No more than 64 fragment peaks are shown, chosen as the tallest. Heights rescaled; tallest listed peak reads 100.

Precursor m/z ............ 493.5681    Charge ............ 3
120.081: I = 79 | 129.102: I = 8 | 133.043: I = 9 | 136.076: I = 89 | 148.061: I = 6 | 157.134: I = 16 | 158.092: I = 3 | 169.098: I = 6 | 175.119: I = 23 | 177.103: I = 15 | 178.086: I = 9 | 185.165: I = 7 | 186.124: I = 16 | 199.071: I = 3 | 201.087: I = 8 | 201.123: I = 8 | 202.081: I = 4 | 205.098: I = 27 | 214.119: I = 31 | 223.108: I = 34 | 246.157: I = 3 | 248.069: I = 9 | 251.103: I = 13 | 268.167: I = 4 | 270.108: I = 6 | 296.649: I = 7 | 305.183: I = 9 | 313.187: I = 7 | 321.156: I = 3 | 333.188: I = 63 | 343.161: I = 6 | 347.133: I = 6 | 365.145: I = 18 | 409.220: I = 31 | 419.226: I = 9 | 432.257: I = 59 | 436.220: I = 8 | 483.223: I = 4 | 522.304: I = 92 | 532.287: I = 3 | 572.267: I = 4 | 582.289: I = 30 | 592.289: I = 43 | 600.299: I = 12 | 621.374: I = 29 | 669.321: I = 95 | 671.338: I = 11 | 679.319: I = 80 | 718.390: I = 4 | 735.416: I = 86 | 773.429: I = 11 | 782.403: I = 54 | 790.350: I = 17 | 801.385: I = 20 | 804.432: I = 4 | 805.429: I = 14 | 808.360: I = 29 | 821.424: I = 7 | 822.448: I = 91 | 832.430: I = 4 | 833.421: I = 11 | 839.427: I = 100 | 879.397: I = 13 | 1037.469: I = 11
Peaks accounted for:
- y6, 679.32
- y3, 333.19
- y4, 432.26
- y5, 592.29
- b2, 214.12
- b6-H2O, 582.29
- y7, 808.36
- y1, 175.12
- y7-H2O, 790.35
- a2, 186.12
- y8, 879.40
- b6, 600.30
- b7, 671.34
- y10, 1037.47
- immonium C(cam), 133.04
- y5(2+), 296.65
- b3, 313.19
- internal NVE, 343.16
- y2, 246.16
- y1-NH3, 158.09
First choice: VNVESAAESC[Carbamidomethyl]VSAR, probability 99%
Formula: C58H99N19O24S; Theoretical neutral mass: 1477.6831 Da; Bonds covered: 11 of 13; Protein's organism: Trichoplusia ni

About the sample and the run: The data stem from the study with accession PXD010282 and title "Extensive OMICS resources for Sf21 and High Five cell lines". Organisms in this study: Spodoptera frugiperda and Trichoplusia ni. Sample conditions: strain: High Five; material: cells; extract: tryptic peptides, high pH reversed-phase prefractionated; method: MaxQuant Andromeda peak list, HCD FTMS. Protein digestion was performed with trypsin. Multiply charged fragments may be listed at their singly charged m/z, since the data were charge-deconvoluted.